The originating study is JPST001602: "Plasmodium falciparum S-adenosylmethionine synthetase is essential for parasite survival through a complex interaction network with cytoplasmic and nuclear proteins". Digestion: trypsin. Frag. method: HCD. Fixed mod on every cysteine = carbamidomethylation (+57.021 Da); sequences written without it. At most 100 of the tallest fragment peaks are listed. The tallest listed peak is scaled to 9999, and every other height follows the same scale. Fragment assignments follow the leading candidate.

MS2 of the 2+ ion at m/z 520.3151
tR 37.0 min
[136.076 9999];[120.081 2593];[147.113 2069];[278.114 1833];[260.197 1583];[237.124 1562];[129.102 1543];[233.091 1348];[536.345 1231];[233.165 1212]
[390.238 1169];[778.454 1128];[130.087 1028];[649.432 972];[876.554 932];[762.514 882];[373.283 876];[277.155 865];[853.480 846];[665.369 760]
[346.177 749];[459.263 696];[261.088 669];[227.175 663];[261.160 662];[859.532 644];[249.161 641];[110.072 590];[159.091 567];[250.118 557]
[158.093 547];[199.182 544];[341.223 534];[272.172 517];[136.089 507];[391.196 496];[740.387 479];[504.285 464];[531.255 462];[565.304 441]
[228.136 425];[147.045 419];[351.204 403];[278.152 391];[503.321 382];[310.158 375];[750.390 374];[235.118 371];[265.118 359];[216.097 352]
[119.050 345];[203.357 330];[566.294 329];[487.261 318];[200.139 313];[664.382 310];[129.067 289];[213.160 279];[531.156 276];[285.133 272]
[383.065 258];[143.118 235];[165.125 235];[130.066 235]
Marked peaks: y1-H2O = 129.102, y1-NH3 = 130.087, imm(Y) = 136.076, y1 = 147.113, LL-CO internal = 199.182, NL-CO internal = 200.139, LL internal = 227.175, NL internal = 228.136, LY-CO internal = 249.161, a2 = 250.118, y2 = 260.197, b2-NH3 = 261.088, LY internal = 277.155, b2 = 278.114, y3 = 373.283, LLY internal = 390.238, b3 = 391.196, b4-NH3 = 487.261, LLYI internal = 503.321, b4 = 504.285, y4 = 536.345, y5 = 649.432, y6 = 762.514, y7-NH3 = 859.532, y7 = 876.554
Plausible peptides:
1. YNLLYIIK (0.50)
2. YNIIYLLK (0.50)
I/L variants: identical fragment masses.